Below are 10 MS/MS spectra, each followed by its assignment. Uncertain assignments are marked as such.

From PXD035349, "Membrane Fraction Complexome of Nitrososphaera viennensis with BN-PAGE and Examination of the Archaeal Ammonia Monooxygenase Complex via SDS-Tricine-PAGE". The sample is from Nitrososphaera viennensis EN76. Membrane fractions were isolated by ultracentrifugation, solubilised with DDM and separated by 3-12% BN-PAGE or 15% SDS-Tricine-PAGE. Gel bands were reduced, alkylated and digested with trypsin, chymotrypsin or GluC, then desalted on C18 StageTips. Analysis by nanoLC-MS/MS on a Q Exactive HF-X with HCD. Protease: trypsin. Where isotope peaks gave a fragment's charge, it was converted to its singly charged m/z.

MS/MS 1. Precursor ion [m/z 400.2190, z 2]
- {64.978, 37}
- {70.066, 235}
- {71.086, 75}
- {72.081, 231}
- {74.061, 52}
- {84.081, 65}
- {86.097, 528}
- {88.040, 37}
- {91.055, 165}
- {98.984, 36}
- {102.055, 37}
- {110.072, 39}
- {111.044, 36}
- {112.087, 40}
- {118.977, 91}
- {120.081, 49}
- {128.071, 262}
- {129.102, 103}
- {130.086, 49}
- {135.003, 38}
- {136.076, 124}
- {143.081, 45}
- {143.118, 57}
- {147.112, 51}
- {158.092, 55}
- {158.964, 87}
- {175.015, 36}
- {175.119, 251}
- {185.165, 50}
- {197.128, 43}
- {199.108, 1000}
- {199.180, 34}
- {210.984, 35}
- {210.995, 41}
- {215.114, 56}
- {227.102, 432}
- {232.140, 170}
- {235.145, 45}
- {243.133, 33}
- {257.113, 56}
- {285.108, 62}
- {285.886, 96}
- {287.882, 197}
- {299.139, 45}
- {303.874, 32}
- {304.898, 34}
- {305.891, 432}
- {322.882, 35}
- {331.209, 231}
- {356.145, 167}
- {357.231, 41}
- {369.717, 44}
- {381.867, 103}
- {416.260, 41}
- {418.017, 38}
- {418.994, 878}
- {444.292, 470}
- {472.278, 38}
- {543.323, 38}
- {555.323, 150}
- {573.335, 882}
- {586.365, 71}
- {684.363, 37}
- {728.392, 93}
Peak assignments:
199.108: a2
573.335: y5
86.097: imm L/I
444.292: y4
227.102: b2
175.119: y1
70.066: a1
331.209: y3
72.081: imm V
232.140: y2
356.145: b3
555.323: y5-H2O
215.114: y2-NH3
158.092: y1-NH3
112.087: imm R-NH3
684.363: y6-H2O
102.055: imm E
243.133: internal EL
Candidate: [Delta:H(2)C(2)]-AEELVGR
Assignment confidence: more likely than not
Alternatives: none in contention

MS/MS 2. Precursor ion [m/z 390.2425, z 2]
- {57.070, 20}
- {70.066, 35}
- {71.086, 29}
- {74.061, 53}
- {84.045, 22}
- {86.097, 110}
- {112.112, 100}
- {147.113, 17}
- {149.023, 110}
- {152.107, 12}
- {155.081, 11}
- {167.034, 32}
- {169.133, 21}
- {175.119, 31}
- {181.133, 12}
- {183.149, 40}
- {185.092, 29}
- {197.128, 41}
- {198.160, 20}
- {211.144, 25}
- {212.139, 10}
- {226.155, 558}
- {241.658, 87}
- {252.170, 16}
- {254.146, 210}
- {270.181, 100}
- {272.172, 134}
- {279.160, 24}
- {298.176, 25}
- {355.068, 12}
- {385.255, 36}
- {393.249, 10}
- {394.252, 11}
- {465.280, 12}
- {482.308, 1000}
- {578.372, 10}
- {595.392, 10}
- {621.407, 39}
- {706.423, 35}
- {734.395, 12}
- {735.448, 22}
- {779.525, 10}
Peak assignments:
482.308: y4
272.172: y2
86.097: imm L/I
270.181: a3
241.658: y4++
74.061: imm T
183.149: internal IP-CO
385.255: y3
70.066: imm P
175.119: y1
185.092: b2
211.144: internal IP
298.176: b3
465.280: y4-NH3
595.392: y5
Candidate: T[Dehydrated]TIPIPR
Assignment confidence: about even
Alternatives: TT[Dehydrated]IPIPR, less likely

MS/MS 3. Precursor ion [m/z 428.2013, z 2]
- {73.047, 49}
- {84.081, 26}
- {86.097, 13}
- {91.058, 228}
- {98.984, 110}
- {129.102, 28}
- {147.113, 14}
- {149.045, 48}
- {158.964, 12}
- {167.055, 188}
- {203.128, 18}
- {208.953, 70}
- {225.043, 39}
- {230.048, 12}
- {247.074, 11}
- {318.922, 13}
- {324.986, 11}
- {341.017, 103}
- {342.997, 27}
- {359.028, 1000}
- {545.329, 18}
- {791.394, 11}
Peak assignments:
129.102: y1-H2O
84.081: imm K-NH3
545.329: y5
147.113: y1
247.074: b2-CH4SO
Candidate: M[Dioxidation]M[Oxidation]VEVAK
Assignment confidence: about even
Alternatives: none in contention

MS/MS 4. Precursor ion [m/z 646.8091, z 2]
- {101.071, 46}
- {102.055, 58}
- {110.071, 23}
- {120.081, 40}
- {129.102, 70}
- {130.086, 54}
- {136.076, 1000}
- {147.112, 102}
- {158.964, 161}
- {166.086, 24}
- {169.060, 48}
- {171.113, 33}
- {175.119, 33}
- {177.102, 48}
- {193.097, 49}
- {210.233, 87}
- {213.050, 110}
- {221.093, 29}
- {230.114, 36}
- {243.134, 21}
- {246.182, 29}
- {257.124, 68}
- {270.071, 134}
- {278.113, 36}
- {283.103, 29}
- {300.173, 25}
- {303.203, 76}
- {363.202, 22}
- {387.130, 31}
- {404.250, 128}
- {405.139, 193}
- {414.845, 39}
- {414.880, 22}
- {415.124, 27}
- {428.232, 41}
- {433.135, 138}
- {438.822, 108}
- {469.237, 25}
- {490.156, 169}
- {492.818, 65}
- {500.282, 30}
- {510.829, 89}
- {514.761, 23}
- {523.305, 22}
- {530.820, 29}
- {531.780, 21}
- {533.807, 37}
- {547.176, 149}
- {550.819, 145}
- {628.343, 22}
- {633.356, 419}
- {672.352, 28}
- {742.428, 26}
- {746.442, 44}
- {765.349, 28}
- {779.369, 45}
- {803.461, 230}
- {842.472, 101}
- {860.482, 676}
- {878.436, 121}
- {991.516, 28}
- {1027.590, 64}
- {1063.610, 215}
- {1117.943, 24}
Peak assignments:
136.076: imm Y
860.482: y9
633.356: y6
803.461: y8
405.139: a4
490.156: b5
547.176: b6
433.135: b4
270.071: b3
404.250: y4
213.050: b2
147.112: y1
842.472: y9-H2O
303.203: y3
129.102: y1-H2O
130.086: y1-NH3
193.097: internal GY-CO
101.071: imm Q
746.442: y7
278.113: internal GYG
230.114: internal TQ
171.113: internal GI
221.093: internal GY
246.182: y2
415.124: b4-H2O
531.780: y11-H2O++
Candidate: DN[Ammonia-loss]GYGGITQTGVK
Assignment confidence: more likely than not
Alternatives: none in contention

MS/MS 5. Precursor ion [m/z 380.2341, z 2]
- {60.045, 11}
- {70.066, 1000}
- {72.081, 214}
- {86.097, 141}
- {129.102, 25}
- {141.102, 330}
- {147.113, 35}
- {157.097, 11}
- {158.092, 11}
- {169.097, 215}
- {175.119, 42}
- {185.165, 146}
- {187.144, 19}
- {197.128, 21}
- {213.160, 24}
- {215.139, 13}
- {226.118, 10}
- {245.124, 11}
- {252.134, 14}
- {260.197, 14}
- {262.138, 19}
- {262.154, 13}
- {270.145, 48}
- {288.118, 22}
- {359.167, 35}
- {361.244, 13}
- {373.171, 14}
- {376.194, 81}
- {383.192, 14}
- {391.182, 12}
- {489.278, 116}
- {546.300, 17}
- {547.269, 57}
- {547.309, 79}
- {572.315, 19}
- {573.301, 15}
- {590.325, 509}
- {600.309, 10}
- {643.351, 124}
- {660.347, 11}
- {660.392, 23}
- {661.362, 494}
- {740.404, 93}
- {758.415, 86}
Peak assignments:
72.081: imm V
185.165: a2
86.097: imm L/I
547.309: y5
147.113: y1
129.102: y1-H2O
213.160: b2
660.392: y6
260.197: y2
361.244: y3
Candidate: VIDATLK
Assignment confidence: more likely than not
Alternatives: none in contention

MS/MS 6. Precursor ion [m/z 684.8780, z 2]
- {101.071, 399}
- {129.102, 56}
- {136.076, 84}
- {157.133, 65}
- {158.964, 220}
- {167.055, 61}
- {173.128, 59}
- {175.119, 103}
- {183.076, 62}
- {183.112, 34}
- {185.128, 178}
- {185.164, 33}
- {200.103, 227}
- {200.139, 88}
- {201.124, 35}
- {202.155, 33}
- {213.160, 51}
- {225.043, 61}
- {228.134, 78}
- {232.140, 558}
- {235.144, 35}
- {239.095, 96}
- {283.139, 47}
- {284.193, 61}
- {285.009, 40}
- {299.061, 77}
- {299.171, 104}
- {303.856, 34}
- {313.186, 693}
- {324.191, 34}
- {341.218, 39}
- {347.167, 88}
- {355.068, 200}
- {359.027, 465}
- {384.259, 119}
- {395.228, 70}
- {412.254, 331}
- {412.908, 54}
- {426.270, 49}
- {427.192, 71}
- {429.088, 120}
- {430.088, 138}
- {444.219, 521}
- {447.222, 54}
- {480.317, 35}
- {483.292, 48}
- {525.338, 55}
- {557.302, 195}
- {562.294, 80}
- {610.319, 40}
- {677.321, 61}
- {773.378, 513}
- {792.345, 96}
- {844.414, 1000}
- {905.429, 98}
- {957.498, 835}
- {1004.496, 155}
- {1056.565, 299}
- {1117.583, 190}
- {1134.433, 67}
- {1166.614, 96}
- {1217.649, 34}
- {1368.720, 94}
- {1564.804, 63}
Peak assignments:
844.414: y8
957.498: y9
313.186: b3
232.140: y2
444.219: y4
773.378: y7
101.071: imm Q
412.254: b4
1056.565: y10
200.103: internal AQ
557.302: y5
185.128: b2
384.259: a4
299.171: internal AQV
175.119: y1
1166.614: y11-H2O
200.139: internal QV-CO
347.167: y3
228.134: internal QV
427.192: y4-NH3
395.228: b4-NH3
157.133: a2
525.338: b5
213.160: internal VI
341.218: internal QVI
185.164: internal VI-CO
Candidate: LAQVIASEIPN[Deamidated]GR
Assignment confidence: almost certain
Alternatives: none in contention
Calculated monoisotopic mass: 1367.7409 Da
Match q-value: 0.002
Order not fixed by the main ion series: L1-A2, S7-E8

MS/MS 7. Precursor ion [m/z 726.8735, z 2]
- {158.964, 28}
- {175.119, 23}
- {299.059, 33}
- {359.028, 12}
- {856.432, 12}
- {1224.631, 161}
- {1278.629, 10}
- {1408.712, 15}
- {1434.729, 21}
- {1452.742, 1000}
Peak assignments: none made
Candidate: unidentified

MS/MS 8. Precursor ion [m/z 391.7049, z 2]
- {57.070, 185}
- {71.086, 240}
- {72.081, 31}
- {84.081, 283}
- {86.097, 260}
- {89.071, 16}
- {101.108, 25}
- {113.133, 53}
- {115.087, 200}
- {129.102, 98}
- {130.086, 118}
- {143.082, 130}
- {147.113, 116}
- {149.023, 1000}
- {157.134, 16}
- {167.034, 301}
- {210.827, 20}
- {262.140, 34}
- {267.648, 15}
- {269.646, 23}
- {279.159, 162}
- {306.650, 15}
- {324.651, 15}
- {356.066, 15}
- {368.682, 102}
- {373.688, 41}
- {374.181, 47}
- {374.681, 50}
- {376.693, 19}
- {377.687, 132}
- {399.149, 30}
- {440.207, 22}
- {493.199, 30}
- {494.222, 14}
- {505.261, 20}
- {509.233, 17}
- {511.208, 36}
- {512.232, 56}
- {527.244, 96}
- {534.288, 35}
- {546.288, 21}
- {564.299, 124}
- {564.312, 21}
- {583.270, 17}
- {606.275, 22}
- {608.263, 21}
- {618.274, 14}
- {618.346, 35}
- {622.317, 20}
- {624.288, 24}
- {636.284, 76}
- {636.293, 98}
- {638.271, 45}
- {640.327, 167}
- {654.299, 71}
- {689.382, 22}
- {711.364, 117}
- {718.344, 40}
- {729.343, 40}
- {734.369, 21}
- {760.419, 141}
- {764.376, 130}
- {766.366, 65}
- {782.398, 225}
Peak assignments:
84.081: imm K-NH3
86.097: imm L/I
782.398: parent
115.087: a2
640.327: y6
143.082: b2
130.086: y1-NH3
711.364: y7
147.113: y1
129.102: y1-H2O
636.293: b7
527.244: y5
72.081: imm V
101.108: imm K
440.207: y4
622.317: y6-H2O
509.233: y5-H2O
Candidate: AAISGVDK with a sodium ion in place of a proton (+21.982 Da); the site is not settled
Assignment confidence: highly likely
Alternatives: none in contention

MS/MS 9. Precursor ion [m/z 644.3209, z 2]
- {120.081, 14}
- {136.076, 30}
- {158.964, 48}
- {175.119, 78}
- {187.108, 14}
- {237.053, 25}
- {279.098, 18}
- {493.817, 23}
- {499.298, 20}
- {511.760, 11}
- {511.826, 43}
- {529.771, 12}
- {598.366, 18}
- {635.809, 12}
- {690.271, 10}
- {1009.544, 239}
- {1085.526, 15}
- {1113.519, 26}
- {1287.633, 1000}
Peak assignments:
1287.633: parent
1009.544: y8
175.119: y1
136.076: imm Y
1113.519: b9
499.298: y4
279.098: b2
598.366: y5
1085.526: a9
120.081: imm F
635.809: parent-NH3++
690.271: b5
Candidate: YDLFEVPVQR and a sodium ion in place of a proton (+21.982 Da), position not fixed by the fragments
Assignment confidence: about even
Alternatives: none in contention

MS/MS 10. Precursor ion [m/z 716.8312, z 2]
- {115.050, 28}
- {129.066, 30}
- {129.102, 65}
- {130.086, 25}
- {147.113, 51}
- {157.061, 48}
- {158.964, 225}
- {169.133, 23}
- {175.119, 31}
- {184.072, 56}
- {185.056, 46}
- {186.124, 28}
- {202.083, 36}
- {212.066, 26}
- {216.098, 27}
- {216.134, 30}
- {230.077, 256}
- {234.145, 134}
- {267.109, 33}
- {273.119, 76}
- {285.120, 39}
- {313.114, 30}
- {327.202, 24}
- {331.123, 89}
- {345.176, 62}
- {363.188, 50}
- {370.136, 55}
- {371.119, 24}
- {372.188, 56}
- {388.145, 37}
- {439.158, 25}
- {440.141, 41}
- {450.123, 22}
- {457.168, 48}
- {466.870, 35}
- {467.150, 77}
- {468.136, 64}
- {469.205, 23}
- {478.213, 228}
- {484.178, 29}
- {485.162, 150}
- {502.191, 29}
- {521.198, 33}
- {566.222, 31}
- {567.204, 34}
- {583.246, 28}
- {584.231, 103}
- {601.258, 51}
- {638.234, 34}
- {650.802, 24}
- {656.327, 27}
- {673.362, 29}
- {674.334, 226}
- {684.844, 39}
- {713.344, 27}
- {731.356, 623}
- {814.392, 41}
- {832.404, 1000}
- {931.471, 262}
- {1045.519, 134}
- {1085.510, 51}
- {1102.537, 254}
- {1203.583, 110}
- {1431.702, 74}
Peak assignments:
832.404: y8
731.356: y7
931.471: y9
230.077: b2
1102.537: y11
478.213: y4
674.334: y6
485.162: b5-NH3
234.145: y2
1045.519: y10
1203.583: y12
584.231: b6-NH3
331.123: b3
273.119: internal NTG
129.102: y1-H2O
345.176: y3-H2O
372.188: internal TGNV
370.136: b4-H2O
601.258: b6
1085.510: y11-NH3
147.113: y1
363.188: y3
814.392: y8-H2O
388.145: b4
202.083: a2
216.134: y2-H2O
313.114: b3-H2O
484.178: b5-H2O
502.191: b5
583.246: b6-H2O
713.344: y7-H2O
216.098: internal NT
656.327: y6-H2O
212.066: b2-H2O
130.086: y1-NH3
650.802: y13-NH3++
371.119: b4-NH3
Candidate: N[Deamidated]NTGNVTGPVDESK
Assignment confidence: about even
Alternatives: NN[Deamidated]TGNVTGPVDESK, about even